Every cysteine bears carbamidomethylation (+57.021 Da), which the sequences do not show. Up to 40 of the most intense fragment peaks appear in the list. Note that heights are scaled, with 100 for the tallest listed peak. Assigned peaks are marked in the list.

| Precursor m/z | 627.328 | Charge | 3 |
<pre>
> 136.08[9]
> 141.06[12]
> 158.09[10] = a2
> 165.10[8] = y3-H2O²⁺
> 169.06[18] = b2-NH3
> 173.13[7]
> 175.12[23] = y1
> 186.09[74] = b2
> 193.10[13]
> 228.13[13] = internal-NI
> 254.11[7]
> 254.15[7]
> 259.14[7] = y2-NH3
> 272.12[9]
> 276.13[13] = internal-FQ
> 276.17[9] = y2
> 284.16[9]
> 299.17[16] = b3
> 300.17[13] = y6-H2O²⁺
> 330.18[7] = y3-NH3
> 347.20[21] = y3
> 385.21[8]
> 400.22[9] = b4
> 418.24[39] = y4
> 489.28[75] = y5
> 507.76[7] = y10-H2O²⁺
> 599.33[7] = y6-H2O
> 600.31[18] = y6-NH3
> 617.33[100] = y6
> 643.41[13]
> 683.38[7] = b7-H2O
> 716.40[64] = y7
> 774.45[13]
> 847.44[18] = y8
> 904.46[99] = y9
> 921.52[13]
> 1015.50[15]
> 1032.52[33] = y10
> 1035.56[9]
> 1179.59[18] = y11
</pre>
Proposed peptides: {"ANITTSLFQGMVQAAATR": "confident, 99%"}
Modifications: none
Chemical formula: C80H134N24O26S
Monoisotopic mass: 1878.9622 Da
Intensity explained: 83%
Bond coverage: 14 of 17
Protein: DAK2 domain-containing protein (IGS65_006665, A0AAX1K0X4)
Location: 2-19
Taxon: Streptococcus mutans
Neutral mass: 1878.962 Da
Order not shown by the fragments: A1-N2, T5-L7

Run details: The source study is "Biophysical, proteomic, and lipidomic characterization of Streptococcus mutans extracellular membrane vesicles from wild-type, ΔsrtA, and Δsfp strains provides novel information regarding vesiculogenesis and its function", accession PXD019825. Origin (species): Streptococcus mutans serotype C. Sample details: material: cytoplasmic membrane; medium: Terleckyj defined medium; genotype: srtA deletion. The sample was digested using trypsin. The spectra were recorded on Q Exactive HF.